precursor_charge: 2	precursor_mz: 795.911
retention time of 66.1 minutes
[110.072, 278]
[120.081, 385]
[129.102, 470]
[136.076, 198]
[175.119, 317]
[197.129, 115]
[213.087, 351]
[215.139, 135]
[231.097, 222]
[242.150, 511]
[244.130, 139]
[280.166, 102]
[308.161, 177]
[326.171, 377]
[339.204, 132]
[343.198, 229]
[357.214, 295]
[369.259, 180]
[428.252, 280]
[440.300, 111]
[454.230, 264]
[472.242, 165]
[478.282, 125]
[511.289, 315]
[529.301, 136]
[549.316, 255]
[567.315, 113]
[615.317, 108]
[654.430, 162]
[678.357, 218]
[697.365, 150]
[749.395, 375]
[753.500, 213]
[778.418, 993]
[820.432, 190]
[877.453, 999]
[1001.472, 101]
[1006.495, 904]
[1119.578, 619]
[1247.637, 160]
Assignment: ETLQLEGAAEAGFVR (very high, 99%)
Mods: none | Species: Mus musculus | Measured neutral mass: 1589.807 Da | Stretches of unproven order: E1-T2, G12-V14
Annotated peaks:
[110.072, 278] (?)
[120.081, 385] (Imm-F)
[129.102, 470] (?)
[136.076, 198] (?)
[175.119, 317] (y1)
[197.129, 115] (TL-H2O internal)
[213.087, 351] (b2-H2O)
[215.139, 135] (TL internal)
[231.097, 222] (b2)
[242.150, 511] (LQ internal)
[244.130, 139] (?)
[280.166, 102] (?)
[308.161, 177] (?)
[326.171, 377] (b3-H2O)
[339.204, 132] (?)
[343.198, 229] (TLQ internal)
[357.214, 295] (?)
[369.259, 180] (?)
[428.252, 280] (?)
[440.300, 111] (?)
[454.230, 264] (b4-H2O)
[472.242, 165] (b4)
[478.282, 125] (y4)
[511.289, 315] (?)
[529.301, 136] (?)
[549.316, 255] (y5)
[567.315, 113] (b5-H2O)
[615.317, 108] (y12-H2O 2+)
[654.430, 162] (?)
[678.357, 218] (y6)
[697.365, 150] (?)
[749.395, 375] (y7)
[753.500, 213] (?)
[778.418, 993] (?)
[820.432, 190] (y8)
[877.453, 999] (y9)
[1001.472, 101] (?)
[1006.495, 904] (y10)
[1119.578, 619] (y11)
[1247.637, 160] (y12)

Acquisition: Source organism: Mus musculus. Sample conditions: material: nuclear extract; extract: GFP-trap immunoprecipitate. Protease used: trypsin. These are HCD spectra acquired on Q Exactive HF-X.